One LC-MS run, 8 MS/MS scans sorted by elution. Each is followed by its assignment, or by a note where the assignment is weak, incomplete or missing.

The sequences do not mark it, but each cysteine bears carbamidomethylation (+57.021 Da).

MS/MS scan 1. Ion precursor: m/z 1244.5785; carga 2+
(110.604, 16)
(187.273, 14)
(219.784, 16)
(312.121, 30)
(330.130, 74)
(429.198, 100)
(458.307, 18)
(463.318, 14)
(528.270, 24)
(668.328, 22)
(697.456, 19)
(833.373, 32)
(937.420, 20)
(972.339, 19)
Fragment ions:
m/z 833.37: y_7+
m/z 937.42: y_20++
m/z 330.13: b_3+ +[Acetyl]-ASE
m/z 429.20: b_4+ +V
m/z 528.27: b_5+ +V
m/z 312.12: b_3-H2O+
m/z 668.33: b_7-H2O+
Candidates, best first:
#1 [Acetyl]-ASEVVSAGADGAGANSVGLGFESHEK - low, 60%

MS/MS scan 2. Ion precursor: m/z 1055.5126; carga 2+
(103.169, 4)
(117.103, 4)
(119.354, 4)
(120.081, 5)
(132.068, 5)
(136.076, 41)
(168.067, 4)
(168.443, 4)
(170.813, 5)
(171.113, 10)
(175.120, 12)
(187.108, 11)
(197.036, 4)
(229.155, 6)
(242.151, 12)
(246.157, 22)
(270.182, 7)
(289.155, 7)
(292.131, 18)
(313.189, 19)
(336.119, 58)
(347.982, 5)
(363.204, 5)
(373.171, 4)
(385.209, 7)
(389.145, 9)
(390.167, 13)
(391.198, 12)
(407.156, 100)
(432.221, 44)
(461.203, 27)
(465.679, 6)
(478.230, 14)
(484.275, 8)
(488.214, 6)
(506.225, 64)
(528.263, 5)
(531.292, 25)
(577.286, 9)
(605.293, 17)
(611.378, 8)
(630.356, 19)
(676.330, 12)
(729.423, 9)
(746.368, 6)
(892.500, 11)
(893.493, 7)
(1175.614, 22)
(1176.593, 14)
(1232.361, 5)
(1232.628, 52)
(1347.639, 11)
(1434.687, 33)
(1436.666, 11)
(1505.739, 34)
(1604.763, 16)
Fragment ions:
m/z 175.12: y_1+ +R
m/z 246.16: y_2+ +A
m/z 432.22: y_4+ +GE
m/z 531.29: y_5+ +V
m/z 630.36: y_6+ +V
m/z 729.42: y_7+ +V
m/z 892.50: y_8+ +Y
m/z 1175.61: y_11+ +PGE
m/z 1232.63: y_12+ +G
m/z 1347.64: y_13+ +D
m/z 1434.69: y_14+ +S
m/z 1505.74: y_15+ +A
m/z 336.12: b_3+ +DGY
m/z 407.16: b_4+ +A
m/z 506.23: b_5+ +V
m/z 605.29: b_6+ +V
m/z 676.33: b_7+ +A
m/z 389.15: b_4-H2O+
m/z 488.21: b_5-H2O+
m/z 478.23: a_5+
m/z 171.11: int. AV
m/z 270.18: int. AVV
m/z 292.13: int. GYA
m/z 373.17: int. VASD
m/z 385.21: int. VVGE
m/z 391.20: int. GYAV
m/z 136.08: imm. Y
Candidates, best first:
#1 DGYAVVASDGPGEYVVVGEAR - very high, 99%

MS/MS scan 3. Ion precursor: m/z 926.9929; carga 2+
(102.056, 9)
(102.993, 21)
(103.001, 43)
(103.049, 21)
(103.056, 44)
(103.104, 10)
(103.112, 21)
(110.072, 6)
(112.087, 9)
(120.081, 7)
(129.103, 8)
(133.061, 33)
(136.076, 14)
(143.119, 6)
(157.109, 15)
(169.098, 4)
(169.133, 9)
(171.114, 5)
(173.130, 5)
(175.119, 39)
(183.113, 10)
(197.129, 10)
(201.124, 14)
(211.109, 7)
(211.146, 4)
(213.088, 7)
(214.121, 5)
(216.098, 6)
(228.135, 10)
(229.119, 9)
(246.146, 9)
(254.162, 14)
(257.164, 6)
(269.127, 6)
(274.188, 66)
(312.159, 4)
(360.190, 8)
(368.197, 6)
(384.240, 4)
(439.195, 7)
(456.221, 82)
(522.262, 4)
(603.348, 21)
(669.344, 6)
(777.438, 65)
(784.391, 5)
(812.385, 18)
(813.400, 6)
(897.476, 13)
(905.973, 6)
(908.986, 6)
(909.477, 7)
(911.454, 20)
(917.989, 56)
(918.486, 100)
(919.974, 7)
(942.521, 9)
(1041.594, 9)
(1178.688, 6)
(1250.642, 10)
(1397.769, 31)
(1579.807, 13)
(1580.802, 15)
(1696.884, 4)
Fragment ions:
m/z 175.12: y_1+ +R
m/z 274.19: y_2+ +V
m/z 603.35: y_5+ +SIE
m/z 942.52: y_8+ +PLE
m/z 1041.59: y_9+ +V
m/z 1397.77: y_13+
m/z 1696.88: y_16+ +PSD
m/z 254.16: b_2+ +RP
m/z 456.22: b_4+ +SD
m/z 812.39: b_8+
m/z 911.45: b_9+ +V
m/z 1250.64: b_12+ +PLE
m/z 669.34: b_13++ +S
m/z 1579.81: b_15+ +IE
m/z 157.11: y_1-H2O+
m/z 257.16: y_2-NH3+
m/z 439.20: b_4-NH3+
m/z 784.39: a_8+
m/z 917.99: precursor-H2O++
m/z 918.49: precursor-NH3++
m/z 143.12: int. AV-CO
m/z 169.13: int. VP-CO
m/z 171.11: int. AV
m/z 173.13: int. SI-CO
m/z 183.11: int. SI-H2O
m/z 197.13: int. VP
m/z 201.12: int. SI
m/z 211.11: int. VE-H2O
m/z 211.15: int. PL
m/z 228.14: int. GAV
m/z 229.12: int. VE
m/z 102.06: imm. E
m/z 112.09: imm. R-NH3
m/z 1580.80: b_15+ M+1
Candidates, best first:
#1 RPSDGAVEVPLESIEVR - very high, 99%

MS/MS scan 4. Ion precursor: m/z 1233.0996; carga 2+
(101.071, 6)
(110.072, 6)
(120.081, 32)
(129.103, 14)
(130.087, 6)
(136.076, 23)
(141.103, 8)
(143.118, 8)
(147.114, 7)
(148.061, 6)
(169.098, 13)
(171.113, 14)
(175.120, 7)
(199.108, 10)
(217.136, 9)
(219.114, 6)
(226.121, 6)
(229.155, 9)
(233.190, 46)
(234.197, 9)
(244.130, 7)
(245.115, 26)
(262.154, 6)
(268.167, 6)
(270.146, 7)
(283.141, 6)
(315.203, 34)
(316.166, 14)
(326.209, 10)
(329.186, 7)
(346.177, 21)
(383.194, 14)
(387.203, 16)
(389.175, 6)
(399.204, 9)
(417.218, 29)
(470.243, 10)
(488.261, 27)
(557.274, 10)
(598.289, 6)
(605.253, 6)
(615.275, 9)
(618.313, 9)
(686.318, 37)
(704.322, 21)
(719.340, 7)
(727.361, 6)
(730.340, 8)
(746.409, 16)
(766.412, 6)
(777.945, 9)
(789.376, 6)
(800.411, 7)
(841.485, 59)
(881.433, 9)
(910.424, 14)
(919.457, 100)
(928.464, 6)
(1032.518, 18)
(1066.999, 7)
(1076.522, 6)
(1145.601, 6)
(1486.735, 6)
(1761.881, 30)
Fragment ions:
m/z 147.11: y_1+ +K
m/z 315.20: y_3+ +PA
m/z 618.31: y_6+ +SSE
m/z 919.46: y_9+ +PGF
m/z 1032.52: y_10+ +L
m/z 1145.60: y_11+ +L
m/z 1761.88: y_17+
m/z 881.43: y_17++
m/z 199.11: b_2+ +TP
m/z 346.18: b_3+ +F
m/z 417.22: b_4+ +A
m/z 704.32: b_7+ +ASE
m/z 1076.52: b_11+
m/z 129.10: y_1-H2O+
m/z 130.09: y_1-NH3+
m/z 399.20: b_4-H2O+
m/z 470.24: b_5-H2O+
m/z 557.27: b_6-H2O+
m/z 686.32: b_7-H2O+
m/z 171.11: a_2+
m/z 141.10: int. PA-CO
m/z 169.10: int. PA
m/z 219.11: int. FA
m/z 226.12: int. PAG
m/z 268.17: int. LPG
m/z 316.17: int. PFA
m/z 387.20: int. PFAA
m/z 605.25: int. PGFSSE
m/z 120.08: imm. F
Candidates, best first:
#1 TPFAASEPAGFDELLPGFSSEPAK - high, 90%

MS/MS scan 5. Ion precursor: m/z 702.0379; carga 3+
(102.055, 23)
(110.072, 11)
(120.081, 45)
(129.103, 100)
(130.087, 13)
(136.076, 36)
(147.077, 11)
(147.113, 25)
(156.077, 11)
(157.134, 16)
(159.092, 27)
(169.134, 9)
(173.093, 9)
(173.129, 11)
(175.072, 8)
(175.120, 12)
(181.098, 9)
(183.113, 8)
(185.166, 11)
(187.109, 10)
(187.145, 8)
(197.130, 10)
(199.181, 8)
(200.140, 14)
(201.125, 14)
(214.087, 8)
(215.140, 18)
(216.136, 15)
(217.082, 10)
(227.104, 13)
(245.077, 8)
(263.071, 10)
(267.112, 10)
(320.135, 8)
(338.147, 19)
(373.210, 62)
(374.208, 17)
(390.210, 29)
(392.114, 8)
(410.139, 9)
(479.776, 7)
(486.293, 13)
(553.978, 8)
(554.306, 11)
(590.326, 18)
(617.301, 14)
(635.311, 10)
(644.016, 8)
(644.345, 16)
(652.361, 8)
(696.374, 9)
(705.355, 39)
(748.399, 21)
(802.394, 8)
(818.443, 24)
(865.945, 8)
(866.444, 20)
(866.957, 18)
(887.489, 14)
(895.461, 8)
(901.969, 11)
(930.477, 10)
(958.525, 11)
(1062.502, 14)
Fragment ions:
m/z 147.11: y_1+ +K
m/z 373.21: y_3+ +PE
m/z 187.11: y_3++
m/z 486.29: y_4+ +I
m/z 887.49: y_7+ +WSK
m/z 958.53: y_8+ +A
m/z 479.78: y_8++
m/z 644.35: y_11++ +LSE
m/z 865.95: y_15++
m/z 644.02: y_17+++ +KA
m/z 175.07: b_2+ +SS
m/z 374.21: b_4+ +KA
m/z 617.30: b_6+ +EN
m/z 930.48: b_9+ +LSL
m/z 866.44: b_16++
m/z 129.10: y_1-H2O+
m/z 130.09: y_1-NH3+
m/z 147.08: a_2+
m/z 102.06: imm. E
m/z 159.09: imm. W
Candidates, best first:
#1 SSKAENLSLSEAWSKIPEK - very high, 99%
Likely also present: EHAPSIIFM[Oxidation]DEIDSIGSAR, charge 3, m/z 702.01; its peaks: y_1+ 175.12, b_2+ 267.11, b_3+ 338.15, y_4+ 390.21, y_6+ 590.33, y_7+ 705.36, b_7+ 748.40, y_8+ 818.44, y_10+ 1062.50

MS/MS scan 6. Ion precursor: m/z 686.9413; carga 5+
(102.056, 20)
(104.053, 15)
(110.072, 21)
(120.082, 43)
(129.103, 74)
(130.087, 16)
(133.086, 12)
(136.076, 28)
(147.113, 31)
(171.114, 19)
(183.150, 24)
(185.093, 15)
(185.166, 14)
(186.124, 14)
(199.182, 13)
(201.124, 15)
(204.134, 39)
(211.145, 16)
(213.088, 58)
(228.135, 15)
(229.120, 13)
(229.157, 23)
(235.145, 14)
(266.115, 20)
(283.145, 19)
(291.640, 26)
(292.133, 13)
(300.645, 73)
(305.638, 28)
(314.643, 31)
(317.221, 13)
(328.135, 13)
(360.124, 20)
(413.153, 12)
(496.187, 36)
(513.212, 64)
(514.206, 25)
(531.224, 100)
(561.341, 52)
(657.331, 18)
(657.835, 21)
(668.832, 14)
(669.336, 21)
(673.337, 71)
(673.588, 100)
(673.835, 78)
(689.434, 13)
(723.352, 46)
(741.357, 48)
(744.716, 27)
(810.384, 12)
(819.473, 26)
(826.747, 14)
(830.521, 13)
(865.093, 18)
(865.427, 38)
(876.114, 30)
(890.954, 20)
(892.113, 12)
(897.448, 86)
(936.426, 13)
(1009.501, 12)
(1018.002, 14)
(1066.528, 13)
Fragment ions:
m/z 147.11: y_1+ +K
m/z 204.13: y_2+ +G
m/z 317.22: y_3+ +I
m/z 561.34: y_5+ +PF
m/z 689.43: y_6+ +K
m/z 1009.50: y_17++
m/z 673.34: y_17+++
m/z 744.72: y_19+++ +TI
m/z 826.75: y_21+++ +M[Oxidation]V
m/z 865.09: y_22+++ +D
m/z 897.45: y_23+++ +P
m/z 283.15: b_3+ +QGP
m/z 531.22: b_5+ +M[Oxidation]T
m/z 741.36: b_7+ +PL
m/z 669.34: b_18+++
m/z 129.10: y_1-H2O+
m/z 130.09: y_1-NH3+
m/z 186.12: y_2-H2O+
m/z 266.12: b_3-NH3+
m/z 413.15: b_4-NH3+
m/z 513.21: b_5-H2O+
m/z 514.21: b_5-NH3+
m/z 723.35: b_7-H2O+
m/z 936.43: b_9-NH3+
m/z 171.11: int. IG
m/z 183.15: int. PL-CO
m/z 185.09: int. PD-CO
m/z 201.12: int. VT
m/z 211.15: int. PL
m/z 213.09: int. PD
m/z 360.12: int. PDM[Oxidation]
m/z 102.06: imm. E
m/z 104.05: imm. M
m/z 110.07: imm. H
m/z 120.08: imm. F
m/z 865.43: y_22+++ M+1
Candidates, best first:
#1 QGPM[Oxidation]TPLPDM[Oxidation]VTIHTPKEEEEFAMKPFIGK - moderate, 65%
#2 QGPM[Oxidation]TPLPDMVTIHTPKEEEEFAM[Oxidation]KPFIGK - very low, 25%

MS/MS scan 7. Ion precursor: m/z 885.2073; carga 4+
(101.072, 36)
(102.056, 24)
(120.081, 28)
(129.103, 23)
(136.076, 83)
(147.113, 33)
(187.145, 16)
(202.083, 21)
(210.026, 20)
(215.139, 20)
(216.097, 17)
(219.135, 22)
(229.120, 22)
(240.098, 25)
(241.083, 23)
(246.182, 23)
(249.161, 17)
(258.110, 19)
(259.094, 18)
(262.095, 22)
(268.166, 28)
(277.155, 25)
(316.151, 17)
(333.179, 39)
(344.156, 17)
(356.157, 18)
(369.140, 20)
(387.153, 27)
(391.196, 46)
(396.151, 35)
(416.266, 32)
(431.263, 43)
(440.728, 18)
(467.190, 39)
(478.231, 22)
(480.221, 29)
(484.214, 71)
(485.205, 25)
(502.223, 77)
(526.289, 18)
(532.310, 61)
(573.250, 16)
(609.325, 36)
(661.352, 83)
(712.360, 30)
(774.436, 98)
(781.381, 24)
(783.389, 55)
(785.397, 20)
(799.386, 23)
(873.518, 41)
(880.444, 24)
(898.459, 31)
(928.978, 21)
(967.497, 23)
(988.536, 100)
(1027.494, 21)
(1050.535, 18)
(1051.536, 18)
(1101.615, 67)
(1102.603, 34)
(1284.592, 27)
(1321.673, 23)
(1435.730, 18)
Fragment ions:
m/z 147.11: y_1+ +K
m/z 246.18: y_2+ +V
m/z 431.26: y_4+ +GQ
m/z 532.31: y_5+ +T
m/z 661.35: y_6+ +E
m/z 774.44: y_7+ +L
m/z 873.52: y_8+ +V
m/z 988.54: y_9+ +D
m/z 1101.62: y_10+ +L
m/z 1435.73: y_13+ +NGY
m/z 216.10: b_2+ +QS
m/z 344.16: b_3+ +Q
m/z 502.22: b_5+ +SA
m/z 712.36: b_7+ +PL
m/z 799.39: b_8+ +S
m/z 898.46: b_9+ +V
m/z 1027.49: b_10+ +E
m/z 1284.59: b_12+ +EQ
m/z 129.10: y_1-H2O+
m/z 484.21: b_5-H2O+
m/z 485.21: b_5-NH3+
m/z 781.38: b_8-H2O+
m/z 880.44: b_9-H2O+
m/z 101.07: a_1+
m/z 187.15: int. TI-CO
m/z 215.14: int. TI
m/z 229.12: int. VE
m/z 240.10: int. EQ-H2O
m/z 241.08: int. EE-H2O
m/z 249.16: int. IY-CO
m/z 258.11: int. EQ
m/z 259.09: int. EE
m/z 277.16: int. IY
m/z 316.15: int. SVE
m/z 369.14: int. EEQ-H2O
m/z 387.15: int. EEQ
m/z 526.29: int. PLSVE
m/z 102.06: imm. E
m/z 136.08: imm. Y
Candidates, best first:
#1 QSQSAPLSVEEQIATIYTGVNGYLDVLETGQVK - very high, 98%

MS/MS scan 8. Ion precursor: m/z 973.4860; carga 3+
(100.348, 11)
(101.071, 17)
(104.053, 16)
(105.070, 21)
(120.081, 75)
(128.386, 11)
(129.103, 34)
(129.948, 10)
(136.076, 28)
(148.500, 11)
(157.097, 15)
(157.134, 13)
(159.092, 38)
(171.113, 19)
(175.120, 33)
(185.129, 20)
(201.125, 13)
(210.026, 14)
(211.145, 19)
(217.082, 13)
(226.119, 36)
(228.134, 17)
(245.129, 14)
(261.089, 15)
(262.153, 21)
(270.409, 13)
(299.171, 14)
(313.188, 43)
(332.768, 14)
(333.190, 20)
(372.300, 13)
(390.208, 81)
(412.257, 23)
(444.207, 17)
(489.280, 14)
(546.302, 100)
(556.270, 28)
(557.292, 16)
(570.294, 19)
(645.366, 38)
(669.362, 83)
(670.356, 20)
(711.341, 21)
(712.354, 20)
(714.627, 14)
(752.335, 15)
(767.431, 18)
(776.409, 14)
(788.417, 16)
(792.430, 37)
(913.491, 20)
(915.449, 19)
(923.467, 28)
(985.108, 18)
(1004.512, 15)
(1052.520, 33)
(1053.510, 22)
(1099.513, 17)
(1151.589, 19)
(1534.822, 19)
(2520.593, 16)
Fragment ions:
m/z 175.12: y_1+ +R
m/z 262.15: y_2+ +S
m/z 333.19: y_3+ +A
m/z 390.21: y_4+ +G
m/z 489.28: y_5+ +V
m/z 546.30: y_6+ +G
m/z 645.37: y_7+ +V
m/z 792.43: y_8+ +F
m/z 923.47: y_9+ +M
m/z 1052.52: y_10+ +E
m/z 1151.59: y_11+ +V
m/z 185.13: b_2+ +AI
m/z 313.19: b_4+ +AG
m/z 570.29: b_7+ +EAG
m/z 669.36: b_8+ +V
m/z 913.49: b_10+ +PF
m/z 245.13: y_2-NH3+
m/z 157.13: a_2+
m/z 129.10: int. GV-CO
m/z 157.10: int. GV
m/z 201.13: int. SI
m/z 217.08: int. SE
m/z 228.13: int. AGV
m/z 261.09: int. EM
m/z 104.05: imm. M
m/z 120.08: imm. F
Candidates, best first:
#1 AIAGEAGVPFFSISGSEFVEMFVGVGASR - very high, 99%

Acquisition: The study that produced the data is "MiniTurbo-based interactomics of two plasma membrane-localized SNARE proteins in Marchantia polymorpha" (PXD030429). Organism of origin: Marchantia polymorpha. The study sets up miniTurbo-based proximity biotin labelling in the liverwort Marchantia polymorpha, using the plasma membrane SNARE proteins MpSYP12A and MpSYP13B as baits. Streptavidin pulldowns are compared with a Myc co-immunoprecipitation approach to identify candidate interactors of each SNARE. For digestion, trypsin was used. Acquired on Q Exactive with HCD.